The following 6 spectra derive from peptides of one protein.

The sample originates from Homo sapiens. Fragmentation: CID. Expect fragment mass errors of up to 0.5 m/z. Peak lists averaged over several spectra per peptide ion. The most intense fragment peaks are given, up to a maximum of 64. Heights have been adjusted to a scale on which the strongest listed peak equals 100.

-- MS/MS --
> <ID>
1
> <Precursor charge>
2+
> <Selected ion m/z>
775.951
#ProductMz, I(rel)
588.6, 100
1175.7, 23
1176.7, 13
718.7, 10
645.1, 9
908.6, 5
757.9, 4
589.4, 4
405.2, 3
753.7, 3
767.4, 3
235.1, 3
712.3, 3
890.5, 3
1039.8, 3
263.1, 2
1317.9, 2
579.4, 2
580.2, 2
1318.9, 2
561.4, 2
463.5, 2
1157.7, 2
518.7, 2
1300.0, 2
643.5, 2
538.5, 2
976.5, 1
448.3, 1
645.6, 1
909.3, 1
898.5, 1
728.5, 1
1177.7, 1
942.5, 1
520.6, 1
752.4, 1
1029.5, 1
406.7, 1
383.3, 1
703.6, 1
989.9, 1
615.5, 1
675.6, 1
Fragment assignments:
448.3	y4
561.4	y5 +L
908.6	y8 +HPI
1175.7	y11 +PGL
588.6	y11^2
645.1	y12^2 +I
718.7	y13^2 +F
263.1	b2 +DF
1317.9	b12
890.5	y8-H2O
579.4	y11-H2O^2
235.1	a2
1176.7	y11 iso1
1318.9	b12 iso1
Assignment: DFIPGLHPILTLSK
Assignment confidence: almost certain

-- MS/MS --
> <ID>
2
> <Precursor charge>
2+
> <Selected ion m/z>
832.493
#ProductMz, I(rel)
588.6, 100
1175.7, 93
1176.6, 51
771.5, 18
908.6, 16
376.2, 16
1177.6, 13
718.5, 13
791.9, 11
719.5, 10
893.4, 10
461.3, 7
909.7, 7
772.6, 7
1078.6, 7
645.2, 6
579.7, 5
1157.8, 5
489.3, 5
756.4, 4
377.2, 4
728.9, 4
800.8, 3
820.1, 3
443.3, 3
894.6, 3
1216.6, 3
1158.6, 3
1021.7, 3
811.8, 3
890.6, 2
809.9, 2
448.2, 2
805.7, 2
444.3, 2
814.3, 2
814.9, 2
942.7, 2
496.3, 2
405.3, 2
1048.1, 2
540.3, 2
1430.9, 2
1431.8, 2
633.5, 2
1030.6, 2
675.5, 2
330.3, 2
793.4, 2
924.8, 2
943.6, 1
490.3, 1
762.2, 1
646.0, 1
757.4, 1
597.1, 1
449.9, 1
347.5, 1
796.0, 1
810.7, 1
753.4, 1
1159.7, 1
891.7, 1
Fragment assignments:
448.2	y4
771.5	y7 +PIL
908.6	y8 +H
1021.7	y9 +L
1078.6	y10 +G
1175.7	y11 +P
588.6	y11^2
718.5	y13^2 +FI
376.2	b3 +LDF
489.3	b4 +I
756.4	b7 +PGL
893.4	b8 +H
1216.6	b11 +PIL
890.6	y8-H2O
1157.8	y11-H2O
461.3	a4
377.2	b3 iso1
490.3	b4 iso1
757.4	b7 iso1
772.6	y7 iso1
891.7	y8-H2O iso1
894.6	b8 iso1
909.7	y8 iso1
1176.6	y11 iso1
Assignment: LDFIPGLHPILTLSK
Assignment confidence: almost certain

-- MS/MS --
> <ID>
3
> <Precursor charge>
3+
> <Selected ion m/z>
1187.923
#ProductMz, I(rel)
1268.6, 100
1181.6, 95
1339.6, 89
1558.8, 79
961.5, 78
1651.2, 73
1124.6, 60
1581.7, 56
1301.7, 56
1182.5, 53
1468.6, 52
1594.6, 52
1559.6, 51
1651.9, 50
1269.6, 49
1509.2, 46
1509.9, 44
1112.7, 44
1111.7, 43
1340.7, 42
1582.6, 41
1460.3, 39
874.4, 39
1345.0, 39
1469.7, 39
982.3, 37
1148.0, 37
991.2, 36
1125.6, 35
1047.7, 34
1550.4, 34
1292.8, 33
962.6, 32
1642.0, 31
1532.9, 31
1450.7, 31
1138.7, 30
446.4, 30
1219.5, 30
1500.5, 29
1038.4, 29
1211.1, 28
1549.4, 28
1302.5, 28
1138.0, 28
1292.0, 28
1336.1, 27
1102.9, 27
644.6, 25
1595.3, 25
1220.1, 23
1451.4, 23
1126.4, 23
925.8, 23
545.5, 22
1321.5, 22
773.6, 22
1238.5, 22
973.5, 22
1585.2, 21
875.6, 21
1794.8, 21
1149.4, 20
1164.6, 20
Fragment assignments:
446.4	y4
773.6	y7 +EVV
874.4	y8 +T
961.5	y9 +S
1124.6	y10 +Y
1181.6	y11 +G
1268.6	y12 +S
1468.6	y14 +EA
1581.7	y15 +L
1794.8	y18 +GGV
1532.9	y30^2
1238.5	b11
991.2	b19^2
1047.7	b20^2 +L
1148.0	b22^2 +EA
1219.5	b24^2 +SG
1345.0	b26^2 +YS
1509.2	b29^2 +TEV
1558.8	b30^2 +V
1594.6	b31^2 +A
1651.2	b32^2 +L
1164.6	y11-NH3
1038.4	b20-H2O^2
1138.7	b22-H2O^2
1292.0	b25-H2O^2
1585.2	b31-H2O^2
1102.9	b21-H2O^2 or y22-H2O^2
1321.5	b12-H2O or y13-H2O
1336.1	b26-H2O^2 or b26-NH3^2
1339.6	y13 or b12
1450.7	b28-H2O^2 or y14-H2O
875.6	y8 iso1
962.6	y9 iso1
1125.6	y10 iso1
1182.5	y11 iso1
1269.6	y12 iso1
1469.7	y14 iso1
1582.6	y15 iso1
Assignment: SC[+57.0215]HLPWASGLETLDSLGGVLEASGYSTEVVALSR
Assignment confidence: almost certain

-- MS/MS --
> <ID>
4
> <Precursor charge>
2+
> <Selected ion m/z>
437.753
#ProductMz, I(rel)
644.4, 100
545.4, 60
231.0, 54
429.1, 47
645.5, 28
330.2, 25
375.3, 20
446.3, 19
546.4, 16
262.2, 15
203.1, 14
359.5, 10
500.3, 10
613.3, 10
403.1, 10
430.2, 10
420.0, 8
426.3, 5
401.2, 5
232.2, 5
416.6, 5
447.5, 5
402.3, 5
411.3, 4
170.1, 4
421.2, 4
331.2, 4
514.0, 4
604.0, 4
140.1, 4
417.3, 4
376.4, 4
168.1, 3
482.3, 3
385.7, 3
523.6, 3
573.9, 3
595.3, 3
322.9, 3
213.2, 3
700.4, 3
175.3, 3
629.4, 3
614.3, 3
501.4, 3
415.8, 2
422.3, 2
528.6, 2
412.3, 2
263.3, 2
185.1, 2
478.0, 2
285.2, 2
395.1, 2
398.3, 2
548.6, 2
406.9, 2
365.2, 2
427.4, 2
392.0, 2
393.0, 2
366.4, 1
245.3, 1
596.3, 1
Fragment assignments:
262.2	y2 +SR
375.3	y3 +L
446.3	y4 +A
545.4	y5 +V
644.4	y6 +V
231.0	b2 +TE
330.2	b3 +V
500.3	b5 +VA
613.3	b6 +L
700.4	b7 +S
213.2	b2-H2O
411.3	b4-H2O
482.3	b5-H2O
595.3	b6-H2O
203.1	a2
429.1	p-H2O^2
376.4	y3 iso1
501.4	b5 iso1
546.4	y5 iso1
596.3	b6-H2O iso1
614.3	b6 iso1
645.5	y6 iso1
Assignment: TEVVALSR
Assignment confidence: almost certain

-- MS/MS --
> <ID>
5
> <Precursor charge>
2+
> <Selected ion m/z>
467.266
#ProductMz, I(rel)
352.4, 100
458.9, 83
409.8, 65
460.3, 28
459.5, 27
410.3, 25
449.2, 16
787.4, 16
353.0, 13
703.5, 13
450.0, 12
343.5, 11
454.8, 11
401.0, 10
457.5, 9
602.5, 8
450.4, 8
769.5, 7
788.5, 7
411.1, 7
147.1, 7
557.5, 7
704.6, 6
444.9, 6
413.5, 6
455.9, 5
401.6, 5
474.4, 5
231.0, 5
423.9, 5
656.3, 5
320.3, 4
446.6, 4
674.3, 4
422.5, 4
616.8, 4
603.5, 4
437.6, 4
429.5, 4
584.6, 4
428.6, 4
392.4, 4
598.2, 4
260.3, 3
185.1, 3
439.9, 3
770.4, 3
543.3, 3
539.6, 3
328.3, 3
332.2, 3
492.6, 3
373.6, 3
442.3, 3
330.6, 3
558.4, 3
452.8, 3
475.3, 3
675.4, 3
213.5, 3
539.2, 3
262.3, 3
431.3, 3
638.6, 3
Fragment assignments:
147.1	y1 +K
260.3	y2 +I
474.4	y4 +TL
602.5	y5 +K
703.5	y6 +T
352.4	y6^2
409.8	y7^2 +D
231.0	b2 +DD
332.2	b3 +T
460.3	b4 +K
674.3	b6 +TL
787.4	b7 +I
343.5	y6-H2O^2
401.0	y7-H2O^2
442.3	b4-H2O
543.3	b5-H2O
656.3	b6-H2O
769.5	b7-H2O
603.5	y5 iso1
704.6	y6 iso1
788.5	b7 iso1
Assignment: DDTKTLIK
Assignment confidence: almost certain

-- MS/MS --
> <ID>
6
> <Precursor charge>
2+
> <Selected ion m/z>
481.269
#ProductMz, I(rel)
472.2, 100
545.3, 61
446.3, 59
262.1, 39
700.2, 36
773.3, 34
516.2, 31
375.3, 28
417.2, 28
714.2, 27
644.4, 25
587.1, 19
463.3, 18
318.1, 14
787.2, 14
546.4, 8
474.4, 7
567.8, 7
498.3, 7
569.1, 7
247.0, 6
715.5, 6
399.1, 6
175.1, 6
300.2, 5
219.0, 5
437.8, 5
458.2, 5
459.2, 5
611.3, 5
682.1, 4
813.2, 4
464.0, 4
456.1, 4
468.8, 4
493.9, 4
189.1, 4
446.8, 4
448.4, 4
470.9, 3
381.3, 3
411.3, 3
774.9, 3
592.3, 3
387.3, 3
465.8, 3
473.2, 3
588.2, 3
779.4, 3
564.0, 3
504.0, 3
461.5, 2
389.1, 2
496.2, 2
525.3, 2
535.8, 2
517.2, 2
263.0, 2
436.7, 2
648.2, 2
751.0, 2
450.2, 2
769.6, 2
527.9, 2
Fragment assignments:
175.1	y1 +R
262.1	y2 +S
375.3	y3 +L
446.3	y4 +A
545.3	y5 +V
644.4	y6 +V
773.3	y7 +E
189.1	b2 +ST
318.1	b3 +E
417.2	b4 +V
516.2	b5 +V
700.2	b7 +AL
399.1	b4-H2O
498.3	b5-H2O
472.2	p-H2O^2
517.2	b5 iso1
546.4	y5 iso1
Assignment: STEVVALSR
Assignment confidence: almost certain

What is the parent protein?
Leptin (LEP, P41159).

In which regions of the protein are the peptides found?
DDTKTLIK (29-36), LDFIPGLHPILTLSK (60-74), DFIPGLHPILTLSK (61-74), SCHLPWASGLETLDSLGGVLEASGYSTEVVALSR (116-149), STEVVALSR (141-149), TEVVALSR (142-149).

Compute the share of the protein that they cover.
Of 167 residues, they cover 57 (34%).